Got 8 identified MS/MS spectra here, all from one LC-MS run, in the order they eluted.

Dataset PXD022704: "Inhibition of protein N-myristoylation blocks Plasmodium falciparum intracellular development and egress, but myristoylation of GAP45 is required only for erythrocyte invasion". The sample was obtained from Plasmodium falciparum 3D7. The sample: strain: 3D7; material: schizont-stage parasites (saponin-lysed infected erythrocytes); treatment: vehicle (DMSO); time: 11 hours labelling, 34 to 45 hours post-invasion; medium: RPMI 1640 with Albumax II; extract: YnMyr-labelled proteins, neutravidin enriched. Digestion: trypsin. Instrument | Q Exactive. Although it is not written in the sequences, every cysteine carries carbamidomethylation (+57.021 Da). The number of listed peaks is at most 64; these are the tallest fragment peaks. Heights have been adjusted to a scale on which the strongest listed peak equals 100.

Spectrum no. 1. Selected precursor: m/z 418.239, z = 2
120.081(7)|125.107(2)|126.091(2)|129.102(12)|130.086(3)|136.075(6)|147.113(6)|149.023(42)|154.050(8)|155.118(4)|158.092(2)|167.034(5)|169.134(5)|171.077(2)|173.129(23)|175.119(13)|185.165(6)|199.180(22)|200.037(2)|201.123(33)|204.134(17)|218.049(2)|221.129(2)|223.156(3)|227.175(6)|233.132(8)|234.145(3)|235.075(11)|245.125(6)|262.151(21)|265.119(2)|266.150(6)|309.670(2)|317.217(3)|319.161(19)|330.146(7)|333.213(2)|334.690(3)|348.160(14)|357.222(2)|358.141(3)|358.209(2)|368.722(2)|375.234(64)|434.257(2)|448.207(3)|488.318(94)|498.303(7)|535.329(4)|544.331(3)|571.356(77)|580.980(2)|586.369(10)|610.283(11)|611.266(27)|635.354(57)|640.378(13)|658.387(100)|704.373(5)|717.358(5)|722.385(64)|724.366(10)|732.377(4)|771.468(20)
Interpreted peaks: {"158.092": "y1-NH3", "173.129": "a2", "175.119": "y1", "199.180": "IL-CO internal", "201.123": "b2", "227.175": "IL internal", "235.075": "SM(ox) internal", "245.125": "y2-NH3", "262.151": "y2", "309.670": "y5-NH3 2+", "330.146": "b3-H2O", "348.160": "b3", "357.222": "y3-H2O", "358.209": "y3-NH3", "375.234": "y3", "488.318": "y4", "571.356": "y5-CH4SO", "635.354": "y5", "658.387": "y6-CH4SO", "704.373": "y6-H2O", "722.385": "y6"}
Putative IDs:
1) LSM(ox)ILSR (0.99)
Modifications: oxidation on M3 | Explained intensity: 67% | Cleavages seen: 6 of 6 | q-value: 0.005

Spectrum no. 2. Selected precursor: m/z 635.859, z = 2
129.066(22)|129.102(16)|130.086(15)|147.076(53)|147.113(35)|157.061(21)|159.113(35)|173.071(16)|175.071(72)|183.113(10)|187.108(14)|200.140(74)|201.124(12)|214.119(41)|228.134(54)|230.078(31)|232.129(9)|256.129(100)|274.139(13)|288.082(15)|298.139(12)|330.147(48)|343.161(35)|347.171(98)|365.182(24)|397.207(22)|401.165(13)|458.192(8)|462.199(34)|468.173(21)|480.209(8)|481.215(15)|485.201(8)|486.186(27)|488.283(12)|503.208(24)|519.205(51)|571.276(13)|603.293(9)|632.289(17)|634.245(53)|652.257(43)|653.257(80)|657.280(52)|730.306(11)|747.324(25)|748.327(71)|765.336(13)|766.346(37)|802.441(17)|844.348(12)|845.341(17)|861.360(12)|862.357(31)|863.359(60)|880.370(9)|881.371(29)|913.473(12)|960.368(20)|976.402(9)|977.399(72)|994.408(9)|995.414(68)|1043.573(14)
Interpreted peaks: {"129.102": "y1-H2O", "130.086": "y1-NH3", "147.113": "y1", "200.140": "a2", "228.134": "b2", "488.283": "y4", "802.441": "y7", "913.473": "y8-NH3"}
Putative IDs:
1) NIIQNTVVQNK (0.90)
Modifications: none | Explained intensity: 12% | Cleavages seen: 4 of 10 | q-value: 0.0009 | Protein: Sel1 repeat-containing protein, putative (PF3D7_0204100, Q9TY98) | Residues: 1066-1076

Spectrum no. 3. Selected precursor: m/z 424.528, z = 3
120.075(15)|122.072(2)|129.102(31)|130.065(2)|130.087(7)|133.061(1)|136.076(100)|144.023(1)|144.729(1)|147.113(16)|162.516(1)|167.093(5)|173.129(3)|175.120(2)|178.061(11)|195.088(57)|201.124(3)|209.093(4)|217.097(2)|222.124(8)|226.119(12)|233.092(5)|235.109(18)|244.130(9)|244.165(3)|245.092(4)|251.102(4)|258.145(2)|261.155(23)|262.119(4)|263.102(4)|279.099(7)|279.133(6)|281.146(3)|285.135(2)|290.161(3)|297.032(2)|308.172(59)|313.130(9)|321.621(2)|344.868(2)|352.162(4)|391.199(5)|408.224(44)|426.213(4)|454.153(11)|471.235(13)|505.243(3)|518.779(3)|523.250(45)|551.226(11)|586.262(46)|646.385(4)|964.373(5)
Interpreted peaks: {"129.102": "y1-H2O", "130.087": "y1-NH3", "136.076": "imm. Y", "147.113": "y1", "167.093": "a2", "195.088": "b2", "235.109": "DF-CO internal", "244.130": "y2-NH3", "251.102": "YD-CO internal", "261.155": "y2", "262.119": "FN internal", "263.102": "DF internal", "279.099": "YD internal", "290.161": "b3-H2O", "308.172": "b3", "391.199": "y3-NH3", "408.224": "y3", "471.235": "b4", "505.243": "y4-H2O", "523.250": "y4", "586.262": "b5"}
Putative IDs:
1) GHLYDYDFNK (0.99)
Modifications: none | Explained intensity: 77% | Cleavages seen: 8 of 9 | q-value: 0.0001 | Protein: Alpha/beta hydrolase (PF3D7_1306200, Q8IEQ3) | Residues: 376-385

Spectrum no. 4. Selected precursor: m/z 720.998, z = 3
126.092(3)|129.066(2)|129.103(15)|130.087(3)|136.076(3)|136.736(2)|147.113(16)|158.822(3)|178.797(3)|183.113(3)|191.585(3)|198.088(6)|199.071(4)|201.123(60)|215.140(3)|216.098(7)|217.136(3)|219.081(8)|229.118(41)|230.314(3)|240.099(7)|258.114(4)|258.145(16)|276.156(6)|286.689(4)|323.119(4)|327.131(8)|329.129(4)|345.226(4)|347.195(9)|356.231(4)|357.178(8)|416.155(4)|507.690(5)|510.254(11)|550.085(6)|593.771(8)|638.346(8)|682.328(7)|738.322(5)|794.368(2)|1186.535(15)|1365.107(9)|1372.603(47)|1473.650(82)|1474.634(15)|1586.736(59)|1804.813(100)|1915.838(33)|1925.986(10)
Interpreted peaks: {"129.103": "y1-H2O", "130.087": "y1-NH3", "136.076": "imm. Y", "147.113": "y1", "198.088": "QS-H2O internal", "201.123": "a2", "215.140": "LT internal", "216.098": "QS internal", "219.081": "SM internal", "229.118": "b2", "258.145": "y2-H2O", "276.156": "y2", "347.195": "y3", "357.178": "b3", "510.254": "y4", "593.771": "y10 2+", "638.346": "y5", "1186.535": "y10", "1372.603": "y12", "1473.650": "y13", "1586.736": "y14", "1804.813": "y16", "1915.838": "y17-NH3"}
Putative IDs:
1) VEQSMLTGESCSVDKYAEK (0.99)
Modifications: only the fixed ones | Explained intensity: 82% | Cleavages seen: 11 of 18 | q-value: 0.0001 | Protein: P-type Ca(2+) transporter (PF3D7_0106300, Q76NN8) | Residues: 179-197

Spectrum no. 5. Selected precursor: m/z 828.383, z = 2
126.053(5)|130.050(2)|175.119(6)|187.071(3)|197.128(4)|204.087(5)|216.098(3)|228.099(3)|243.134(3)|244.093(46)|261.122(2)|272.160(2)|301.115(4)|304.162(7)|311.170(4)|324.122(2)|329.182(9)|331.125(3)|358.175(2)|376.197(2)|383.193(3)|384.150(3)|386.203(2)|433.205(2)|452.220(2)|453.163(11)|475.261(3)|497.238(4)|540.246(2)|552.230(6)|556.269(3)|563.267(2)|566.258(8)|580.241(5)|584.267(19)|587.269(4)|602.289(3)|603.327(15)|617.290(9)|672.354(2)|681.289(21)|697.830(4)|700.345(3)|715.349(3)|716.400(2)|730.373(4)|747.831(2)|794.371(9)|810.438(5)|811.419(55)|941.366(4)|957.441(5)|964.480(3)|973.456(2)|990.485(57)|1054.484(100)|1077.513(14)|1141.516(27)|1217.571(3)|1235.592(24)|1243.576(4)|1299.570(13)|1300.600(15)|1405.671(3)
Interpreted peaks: {"175.119": "y1", "187.071": "GE internal", "216.098": "a3", "243.134": "EI internal", "244.093": "b3", "261.122": "PY internal", "272.160": "IGT internal", "304.162": "y2", "433.205": "y3", "497.238": "b6-H2O", "580.241": "y4", "584.267": "b7-H2O", "617.290": "y5-CH4SO", "681.289": "y5", "697.830": "y12-H2O 2+", "730.373": "y6-CH4SO", "794.371": "y6", "957.441": "y7", "990.485": "y8-CH4SO", "1054.484": "y8", "1141.516": "y9", "1235.592": "y11-CH4SO"}
Putative IDs:
1) GGEIGTSPYITM(ox)EER (0.99)
Modifications: oxidation on M12 | Explained intensity: 60% | Cleavages seen: 10 of 14 | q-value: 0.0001 | Protein: Hexose transporter 1 (HT1, Q7KWJ5) | Residues: 481-495

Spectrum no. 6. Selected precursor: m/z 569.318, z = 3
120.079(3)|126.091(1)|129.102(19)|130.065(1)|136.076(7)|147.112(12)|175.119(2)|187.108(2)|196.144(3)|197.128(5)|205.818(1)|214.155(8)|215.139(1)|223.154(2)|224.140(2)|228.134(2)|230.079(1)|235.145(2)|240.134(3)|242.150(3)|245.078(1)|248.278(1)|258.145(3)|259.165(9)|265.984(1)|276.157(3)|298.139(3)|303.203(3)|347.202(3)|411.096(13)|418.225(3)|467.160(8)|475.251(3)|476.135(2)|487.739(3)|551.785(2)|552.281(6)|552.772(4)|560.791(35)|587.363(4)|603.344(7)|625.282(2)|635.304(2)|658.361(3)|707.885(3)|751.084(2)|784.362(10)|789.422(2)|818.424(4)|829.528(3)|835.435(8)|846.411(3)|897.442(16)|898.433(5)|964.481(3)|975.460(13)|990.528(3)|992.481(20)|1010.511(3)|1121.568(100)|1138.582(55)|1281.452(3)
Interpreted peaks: {"129.102": "y1-H2O", "136.076": "imm. Y", "147.112": "y1", "303.203": "y3", "418.225": "y4", "475.251": "y5", "603.344": "y6", "635.304": "b5", "658.361": "y12 2+", "707.885": "y13 2+", "789.422": "y14 2+", "990.528": "b8"}
Putative IDs:
1) KYVDELEILKGDGVK (0.90)
Modifications: none | Explained intensity: 15% | Cleavages seen: 10 of 14 | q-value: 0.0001 | Protein: Rhoptry neck protein 5 (PF3D7_0817700, C0H4V4) | Residues: 967-981

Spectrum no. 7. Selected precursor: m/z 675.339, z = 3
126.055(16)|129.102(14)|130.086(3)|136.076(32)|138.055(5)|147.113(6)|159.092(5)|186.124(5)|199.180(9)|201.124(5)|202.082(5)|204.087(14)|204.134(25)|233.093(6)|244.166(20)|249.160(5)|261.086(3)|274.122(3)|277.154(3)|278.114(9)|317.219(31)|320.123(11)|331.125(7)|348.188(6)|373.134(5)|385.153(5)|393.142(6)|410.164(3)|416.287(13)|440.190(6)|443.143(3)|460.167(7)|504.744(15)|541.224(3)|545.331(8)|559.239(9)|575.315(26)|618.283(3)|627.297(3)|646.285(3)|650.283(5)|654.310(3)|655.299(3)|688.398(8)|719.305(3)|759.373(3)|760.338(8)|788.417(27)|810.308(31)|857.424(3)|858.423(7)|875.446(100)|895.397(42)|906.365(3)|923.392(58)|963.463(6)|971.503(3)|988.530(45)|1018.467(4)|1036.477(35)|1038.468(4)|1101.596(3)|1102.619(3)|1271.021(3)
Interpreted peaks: {"129.102": "y1-H2O", "130.086": "y1-NH3", "136.076": "imm. Y", "147.113": "y1", "186.124": "y2-H2O", "201.124": "IS internal", "202.082": "SN internal", "204.134": "y2", "261.086": "b2-NH3", "274.122": "CL internal", "278.114": "b2", "317.219": "y3", "331.125": "SNE internal", "373.134": "NEE internal", "393.142": "b3", "416.287": "y4", "460.167": "SNEE internal", "545.331": "y5", "650.283": "b5", "788.417": "y7", "810.308": "b6", "858.423": "y8-NH3", "875.446": "y8", "895.397": "a7", "906.365": "b7-NH3", "923.392": "b7", "971.503": "y9-NH3", "988.530": "y9", "1018.467": "b8-H2O", "1036.477": "b8"}
Putative IDs:
1) YNDKECLLISNEEVLGK (0.99)
Modifications: only the fixed ones | Explained intensity: 71% | Cleavages seen: 13 of 16 | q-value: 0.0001 | Protein: 20 kDa chaperonin (PF3D7_1333000, Q8IDZ8) | Residues: 136-152

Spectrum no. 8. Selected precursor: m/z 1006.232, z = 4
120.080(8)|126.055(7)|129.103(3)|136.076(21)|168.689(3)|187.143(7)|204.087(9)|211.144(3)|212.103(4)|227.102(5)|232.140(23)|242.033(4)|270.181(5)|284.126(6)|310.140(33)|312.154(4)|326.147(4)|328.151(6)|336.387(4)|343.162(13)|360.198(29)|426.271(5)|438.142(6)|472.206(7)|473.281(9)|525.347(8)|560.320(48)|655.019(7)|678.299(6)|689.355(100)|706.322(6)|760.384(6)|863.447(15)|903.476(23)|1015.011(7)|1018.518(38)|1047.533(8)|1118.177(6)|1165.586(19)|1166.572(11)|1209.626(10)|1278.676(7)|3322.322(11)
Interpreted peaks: {"120.080": "imm. F", "136.076": "imm. Y", "212.103": "PN internal", "227.102": "PE internal", "232.140": "y2", "270.181": "b3", "310.140": "PET-H2O internal", "326.147": "PNN internal", "328.151": "PET internal", "360.198": "y3", "426.271": "b5", "438.142": "YNC internal", "473.281": "y4", "525.347": "b6", "560.320": "y5", "689.355": "y6", "903.476": "y8", "1018.518": "y9", "1165.586": "y10", "1209.626": "b11", "1278.676": "y11"}
Putative IDs:
1) VLGVGVTYQEYPETMLYNCPNNSNLFDTIESLQGR (0.90)
Modifications: only the fixed ones | Explained intensity: 73% | Cleavages seen: 13 of 34 | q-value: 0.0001 | Protein: Rhoptry-associated protein 1 (PF3D7_1410400, Q8ILZ1) | Residues: 335-369